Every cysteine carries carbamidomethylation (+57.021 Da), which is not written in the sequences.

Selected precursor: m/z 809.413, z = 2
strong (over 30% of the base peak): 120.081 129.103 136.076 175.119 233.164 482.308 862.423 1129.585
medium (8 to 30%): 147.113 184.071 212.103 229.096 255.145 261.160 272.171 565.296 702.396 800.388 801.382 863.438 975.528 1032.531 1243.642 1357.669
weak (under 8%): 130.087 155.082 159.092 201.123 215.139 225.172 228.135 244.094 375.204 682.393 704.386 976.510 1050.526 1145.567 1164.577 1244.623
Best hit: FLNNPGLCGYPLPR, near certain
Calculated monoisotopic mass: 1616.8133 Da; Intensity explained: 73%; Cleavages seen: 9 of 13; Residues the ladder does not order: F1-L2, G6-L7, G9-Y10, P11-L12
Fragment matches:
1129.585 y10
120.081 imm(F)
862.423 y7
136.076 imm(Y)
482.308 y4
233.164 a2
175.119 y1
1032.531 y9
702.396 y6
272.171 y2
212.103 int. NP
261.160 b2
255.145 y2-NH3
1357.669 y12
565.296 y10++
155.082 int. PG
375.204 b3
228.135 int. LN

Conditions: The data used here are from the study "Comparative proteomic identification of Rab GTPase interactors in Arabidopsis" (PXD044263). Species: Arabidopsis thaliana. Experimental condition: strain: Col-0; material: roots; treatment: naphthyl acetic acid; dose: 5 µM; time: 3 days after treatment (17 days growth); medium: 0.3x Murashige and Skoog, 1% sucrose, liquid; extract: anti-GFP co-immunoprecipitation of crosslinked microsomes. The proteins underwent trypsin digestion. Recorded on Q Exactive.